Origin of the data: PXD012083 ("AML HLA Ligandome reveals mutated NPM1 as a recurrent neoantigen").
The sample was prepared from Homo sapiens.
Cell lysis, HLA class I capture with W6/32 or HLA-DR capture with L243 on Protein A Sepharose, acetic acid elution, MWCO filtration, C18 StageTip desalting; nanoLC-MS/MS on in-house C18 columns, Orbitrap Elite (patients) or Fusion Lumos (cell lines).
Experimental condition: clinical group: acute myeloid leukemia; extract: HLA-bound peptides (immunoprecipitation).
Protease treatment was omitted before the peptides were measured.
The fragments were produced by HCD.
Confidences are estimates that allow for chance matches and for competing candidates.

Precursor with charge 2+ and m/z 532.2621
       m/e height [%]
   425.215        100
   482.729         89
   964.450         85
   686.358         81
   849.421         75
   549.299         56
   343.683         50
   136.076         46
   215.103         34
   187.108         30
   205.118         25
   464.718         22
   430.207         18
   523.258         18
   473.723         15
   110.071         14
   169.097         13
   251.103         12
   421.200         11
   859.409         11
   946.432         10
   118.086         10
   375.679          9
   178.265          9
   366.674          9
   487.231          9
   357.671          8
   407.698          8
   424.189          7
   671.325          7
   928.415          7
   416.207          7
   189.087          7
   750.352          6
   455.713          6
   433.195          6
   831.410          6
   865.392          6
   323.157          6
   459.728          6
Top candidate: VDYHRSTSV, 99%
Modified residues: none | Molecular formula: C45H70N14O16 | Calculated monoisotopic mass: 1062.5094 Da | Share of listed intensity explained: 86% | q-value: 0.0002 | Protein match: Growth factor receptor-bound protein 2 (GRB2, P62993) | Residues: 132-140 | Residues the ladder does not order: S6-T7
Ion assignments: {"110.071": "imm. H", "118.086": "y1", "136.076": "imm. Y", "187.108": "a2", "189.087": "internal-ST", "205.118": "y2", "215.103": "b2", "343.683": "y6^2", "416.207": "y7-H2O^2", "421.200": "b7-H2O^2", "425.215": "y7^2", "430.207": "b7^2", "464.718": "b8-H2O^2", "473.723": "b8^2", "482.729": "y8^2", "523.258": "precursor-H2O^2", "549.299": "y5", "671.325": "b5", "686.358": "y6", "831.410": "y7-H2O", "849.421": "y7", "859.409": "b7", "946.432": "b8", "964.450": "y8"}